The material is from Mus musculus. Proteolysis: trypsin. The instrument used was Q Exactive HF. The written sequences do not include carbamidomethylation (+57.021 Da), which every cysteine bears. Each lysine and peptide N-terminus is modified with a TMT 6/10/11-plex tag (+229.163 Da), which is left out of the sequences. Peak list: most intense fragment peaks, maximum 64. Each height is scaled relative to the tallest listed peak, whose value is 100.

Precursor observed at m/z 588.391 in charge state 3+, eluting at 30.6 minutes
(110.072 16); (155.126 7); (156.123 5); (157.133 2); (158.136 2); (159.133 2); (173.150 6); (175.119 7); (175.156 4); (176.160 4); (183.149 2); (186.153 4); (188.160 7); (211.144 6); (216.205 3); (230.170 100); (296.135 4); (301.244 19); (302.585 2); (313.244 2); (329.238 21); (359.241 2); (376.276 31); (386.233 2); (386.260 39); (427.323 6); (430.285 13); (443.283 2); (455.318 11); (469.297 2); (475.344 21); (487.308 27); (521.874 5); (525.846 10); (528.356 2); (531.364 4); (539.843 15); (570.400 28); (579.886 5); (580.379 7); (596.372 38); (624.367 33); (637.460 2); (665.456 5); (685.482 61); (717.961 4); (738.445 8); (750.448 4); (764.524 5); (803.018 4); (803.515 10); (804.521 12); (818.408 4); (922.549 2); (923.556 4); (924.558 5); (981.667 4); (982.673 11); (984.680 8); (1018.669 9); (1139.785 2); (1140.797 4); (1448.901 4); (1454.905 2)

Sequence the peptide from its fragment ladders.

Precursor m/z 588.391, charge 3+, neutral mass 1762.151 Da.

y ions read from the C-terminal end; the starting point is water plus a proton (19.018):
y1 376.276: +357.258 = K(+229.16)
y2 475.344: +99.068 = V
y4 685.482: +210.138 = a mass that would fit L/I + P
y6 1139.785: +454.303 = a mass that would fit K(+229.16) + P
Step from the last y ion to MH+: 623.37 = an open gap

b series, reading in from the N-terminus, initial value a proton (1.007):
b1 329.238: +328.231 = V with the terminal +229.16
b2 430.285: +101.047 = T
b3 487.308: +57.023 = G
b4 624.367: +137.059 = H

Combined: VTGH(454.303 Da)(210.138 Da)VK. These steps give only the mass of each gap.

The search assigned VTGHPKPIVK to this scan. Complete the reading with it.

454.303 = PK[+229.1629] (calculated 454.311)
210.138 = PI (calculated 210.137)
Whole peptide: calculated 1762.144 Da, measured 1762.151.

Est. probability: 99%
Assignments: y1 (376.276); y2 (475.344); y4 (685.482); y5++ (521.874); y6 (1139.785); y6++ (570.400); y9++ (717.961); b1 (329.238); b2 (430.285); b3 (487.308); b4 (624.367); b6++ (539.843); b3-H2O (469.297); a1 (301.244); a4 (596.372); int(PI-CO) (183.149); int(PI) (211.144); int(TGH) (296.135); int(PK-CO) (427.323); int(PK) (455.318); int(PKPI) (665.456); int(PKPIV) (764.524); immonium H (110.072); intact tag (230.170)